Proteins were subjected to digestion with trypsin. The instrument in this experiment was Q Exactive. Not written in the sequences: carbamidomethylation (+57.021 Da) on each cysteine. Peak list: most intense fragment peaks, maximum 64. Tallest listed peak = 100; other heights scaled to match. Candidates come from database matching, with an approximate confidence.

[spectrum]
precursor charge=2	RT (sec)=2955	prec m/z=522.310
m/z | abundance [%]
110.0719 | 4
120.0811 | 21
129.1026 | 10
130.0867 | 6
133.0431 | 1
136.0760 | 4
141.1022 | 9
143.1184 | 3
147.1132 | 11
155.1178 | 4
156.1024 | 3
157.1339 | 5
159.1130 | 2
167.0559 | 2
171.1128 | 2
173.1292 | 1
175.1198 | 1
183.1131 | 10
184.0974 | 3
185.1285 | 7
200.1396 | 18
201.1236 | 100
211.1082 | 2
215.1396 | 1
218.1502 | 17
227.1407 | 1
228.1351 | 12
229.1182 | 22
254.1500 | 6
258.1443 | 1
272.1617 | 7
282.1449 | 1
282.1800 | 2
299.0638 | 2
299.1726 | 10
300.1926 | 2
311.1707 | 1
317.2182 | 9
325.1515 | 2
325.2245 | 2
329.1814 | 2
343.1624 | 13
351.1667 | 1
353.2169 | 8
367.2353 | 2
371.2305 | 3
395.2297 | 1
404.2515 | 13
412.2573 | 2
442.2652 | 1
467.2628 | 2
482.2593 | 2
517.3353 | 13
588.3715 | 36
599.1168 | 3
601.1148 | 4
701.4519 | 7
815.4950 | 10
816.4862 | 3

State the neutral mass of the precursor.
That works out to 1042.605 Da: (m/z − 1.00728) × 2.

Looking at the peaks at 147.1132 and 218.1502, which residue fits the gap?
The distance between the peaks is 71.0370, which fits the residue mass of alanine (A), 71.0371.

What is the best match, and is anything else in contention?
DLNIALSVAK (confidence 99%)

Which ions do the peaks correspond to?
y1-H2O 129.1026, y1-NH3 130.0867, internal VA-CO 143.1184, y1 147.1132, internal IA-CO 157.1339, internal VA 171.1128, internal IA 185.1285, y2-H2O 200.1396, a2 201.1236, b2-H2O 211.1082, y2 218.1502, internal LN 228.1351, b2 229.1182, internal ALS-H2O 254.1500, internal SVA 258.1443, internal ALS 272.1617, internal NIA 299.1726, y3-NH3 300.1926, y3 317.2182, b3-H2O 325.1515, b3 343.1624, internal ALSV 371.2305, y4 404.2515, internal LNIA 412.2573, y5 517.3353, y6 588.3715, y7 701.4519, y8 815.4950